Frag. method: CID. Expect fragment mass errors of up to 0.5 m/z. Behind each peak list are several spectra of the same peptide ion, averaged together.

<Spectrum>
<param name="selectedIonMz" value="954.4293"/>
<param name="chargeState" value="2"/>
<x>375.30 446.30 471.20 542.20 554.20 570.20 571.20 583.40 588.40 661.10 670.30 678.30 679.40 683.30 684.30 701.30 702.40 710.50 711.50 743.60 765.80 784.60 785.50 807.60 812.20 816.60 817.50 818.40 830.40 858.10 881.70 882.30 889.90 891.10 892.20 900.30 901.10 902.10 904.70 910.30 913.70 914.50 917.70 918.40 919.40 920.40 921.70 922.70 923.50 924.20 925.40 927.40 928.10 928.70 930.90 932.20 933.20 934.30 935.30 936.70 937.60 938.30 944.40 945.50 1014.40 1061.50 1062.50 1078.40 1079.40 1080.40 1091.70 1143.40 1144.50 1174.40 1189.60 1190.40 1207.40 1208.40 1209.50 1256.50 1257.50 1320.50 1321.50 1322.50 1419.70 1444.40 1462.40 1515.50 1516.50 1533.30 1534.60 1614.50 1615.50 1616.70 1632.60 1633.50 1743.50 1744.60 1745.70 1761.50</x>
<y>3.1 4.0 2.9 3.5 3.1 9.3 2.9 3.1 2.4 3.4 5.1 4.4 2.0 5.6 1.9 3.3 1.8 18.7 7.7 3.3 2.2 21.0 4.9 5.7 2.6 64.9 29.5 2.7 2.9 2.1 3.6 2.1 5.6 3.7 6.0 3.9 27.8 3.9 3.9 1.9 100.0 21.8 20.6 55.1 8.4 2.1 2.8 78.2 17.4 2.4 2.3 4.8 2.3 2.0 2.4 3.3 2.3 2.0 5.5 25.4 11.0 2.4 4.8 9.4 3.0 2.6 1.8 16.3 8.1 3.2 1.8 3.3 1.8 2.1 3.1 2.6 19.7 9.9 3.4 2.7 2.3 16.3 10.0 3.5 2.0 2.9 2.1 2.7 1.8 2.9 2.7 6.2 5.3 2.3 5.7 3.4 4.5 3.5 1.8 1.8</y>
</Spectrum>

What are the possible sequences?
EFPDVLEC(+57.02)TM(+15.99)SHAVEK
Confidence in the match: 99%

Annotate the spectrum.
y3+ = 375.30; y4+ = 446.30; b4-H2O+ = 471.20; b5-H2O+ = 570.20; y5+ = 583.40; y6+ = 670.30; b6-H2O+ = 683.30; b6+ = 701.30; b6+ M+1 = 702.40; y12++ = 710.50; y14++ = 816.60; b7+ = 830.40; y15++ = 889.90; y8-H2O+ = 900.30; y8+ = 918.40; y8+ M+1 = 919.40; parent-H2O++ = 945.50; y9+ = 1078.40; y9+ M+1 = 1079.40; y10+ = 1207.40; y10+ M+1 = 1208.40; y11+ = 1320.50; y11+ M+1 = 1321.50; b13-H2O+ = 1515.50; b13-H2O+ M+1 = 1516.50; y13+ = 1534.60; b14+ = 1632.60; b14+ M+1 = 1633.50

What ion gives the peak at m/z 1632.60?
The ion observed at m/z 1632.60 is b14+. It represents the first 14 residues (EFPDVLECTMSHAV), charge 1+.

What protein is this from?
Glutamate--cysteine ligase regulatory subunit (Gclm, P48508), residues 65 to 80.

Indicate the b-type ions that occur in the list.
b6, b7 and b14.

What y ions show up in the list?
y3, y4, y5, y6, y8, y9, y10, y11, y12, y13, y14 and y15.